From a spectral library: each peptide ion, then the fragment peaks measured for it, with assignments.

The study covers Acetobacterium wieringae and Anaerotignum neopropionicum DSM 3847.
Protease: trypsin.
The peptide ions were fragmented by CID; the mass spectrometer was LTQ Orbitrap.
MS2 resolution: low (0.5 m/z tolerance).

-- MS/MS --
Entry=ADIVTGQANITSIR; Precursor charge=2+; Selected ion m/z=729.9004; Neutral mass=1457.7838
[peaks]
288.2 24 "y(2)"
300.2 10 "b(3)"
317.4 4
371.2 7 "a(4)"
375.3 36 "y(3)"
399.1 13 "b(4)"
413.2 6
424.3 5
430.5 5
451.9 4 "y(8)^2+"
476.3 68 "y(4)"
481.2 7
482.3 10 "b(5)-H2O"
498.4 6
500.3 16 "b(5)"
526.2 6
528.3 4
530.8 6 "y(10)^2+"
539.3 4 "b(6)-H2O"
546.1 12
555.4 4
557.3 4 "b(6)"
564.3 9
571.7 9
580.3 19 "y(11)^2+"
589.4 12 "y(5)"
628.0 9 "y(12)-H2O^2+"
637.0 10 "y(12)^2+"
667.3 10 "b(7)-H2O"
668.5 7
685.5 74 "b(7)"
686.4 10 "b(7) iso1"
694.5 6 "y(13)^2+"
697.1 4
703.4 59 "y(6)"
708.4 5
711.5 31
712.5 36
713.6 4
720.5 10
721.2 24 "p-H2O^2+"
756.4 16 "b(8)"
774.4 44 "y(7)"
870.4 6 "b(9)"
874.5 7
902.7 19 "y(8)"
942.7 4
958.3 15
959.5 78 "y(9)"
965.3 10
966.3 8
983.5 63 "b(10)"
987.8 6
1043.7 11
1060.7 100 "y(10)"
1066.3 7
1067.5 7
1083.7 8
1084.4 36 "b(11)"
1153.3 4
1159.4 15 "y(11)"
1171.5 8 "b(12)"
1266.3 11
1284.4 23
Confidence: very strong, 99%